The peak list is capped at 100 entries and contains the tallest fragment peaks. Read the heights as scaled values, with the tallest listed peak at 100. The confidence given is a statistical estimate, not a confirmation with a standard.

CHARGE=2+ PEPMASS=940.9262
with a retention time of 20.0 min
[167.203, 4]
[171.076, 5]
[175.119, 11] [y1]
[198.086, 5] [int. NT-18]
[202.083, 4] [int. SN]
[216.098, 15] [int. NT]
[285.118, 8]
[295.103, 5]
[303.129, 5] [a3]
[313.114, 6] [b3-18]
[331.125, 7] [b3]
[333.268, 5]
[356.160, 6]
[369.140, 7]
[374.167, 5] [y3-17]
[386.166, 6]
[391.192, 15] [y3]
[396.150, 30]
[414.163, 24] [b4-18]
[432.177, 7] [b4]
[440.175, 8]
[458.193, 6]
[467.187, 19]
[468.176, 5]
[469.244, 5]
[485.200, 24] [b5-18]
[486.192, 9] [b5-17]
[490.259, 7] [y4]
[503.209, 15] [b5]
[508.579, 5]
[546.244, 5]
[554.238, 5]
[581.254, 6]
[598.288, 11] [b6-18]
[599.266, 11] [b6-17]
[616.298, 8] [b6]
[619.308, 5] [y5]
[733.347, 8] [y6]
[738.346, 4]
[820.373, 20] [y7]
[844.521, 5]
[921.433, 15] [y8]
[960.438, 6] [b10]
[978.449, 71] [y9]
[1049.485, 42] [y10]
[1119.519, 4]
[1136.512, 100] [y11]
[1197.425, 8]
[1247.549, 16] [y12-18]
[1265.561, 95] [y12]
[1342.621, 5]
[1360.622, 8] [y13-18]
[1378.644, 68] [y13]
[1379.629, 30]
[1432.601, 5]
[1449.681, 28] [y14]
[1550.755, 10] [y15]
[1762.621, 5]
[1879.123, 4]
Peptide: ESNTALESAGTSNEVSER
How sure: 99%
Formula: C73H121N23O35
Calculated mass: 1879.8395 Da
Error: -0.9 ppm
Bond coverage: 14 of 17
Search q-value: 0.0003
Order not fixed by the main ion series: E1-N3, S16-E17

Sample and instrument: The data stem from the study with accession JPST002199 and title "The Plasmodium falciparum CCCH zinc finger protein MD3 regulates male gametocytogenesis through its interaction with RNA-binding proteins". Experimental condition: organism: Plasmodium falciparum. Peptides were produced with trypsin as the protease. Fragment ions were generated by HCD.